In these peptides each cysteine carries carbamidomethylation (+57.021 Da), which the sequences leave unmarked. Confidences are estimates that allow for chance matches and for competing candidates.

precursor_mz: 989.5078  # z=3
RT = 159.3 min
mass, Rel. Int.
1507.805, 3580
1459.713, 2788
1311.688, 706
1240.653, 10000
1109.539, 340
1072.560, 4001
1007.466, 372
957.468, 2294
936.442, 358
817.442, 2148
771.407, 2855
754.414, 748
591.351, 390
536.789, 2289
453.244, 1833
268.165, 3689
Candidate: ANAPVPAAAEEPQAAAPVAPAPSAPEPSLFK, 60%; else another sequence or form, 40%
Assignments: 268.165 internal APV; 453.244 b5; 536.789 y10++; 591.351 y5; 754.414 y15++; 817.442 y7; 1072.560 y10; 1240.653 y12; 1311.688 y13; 1459.713 b16; 1507.805 y15

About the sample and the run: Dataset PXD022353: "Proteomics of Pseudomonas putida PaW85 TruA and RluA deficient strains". Species sampled: Pseudomonas putida KT2440. Conditions of this sample: strain: PaW85 (KT2440 isogenic); material: whole cells; genotype: rluA deletion; medium: M9 glucose + casamino acids; time: mid-log phase. The digest was prepared with trypsin. MS/MS acquired on LTQ Orbitrap XL.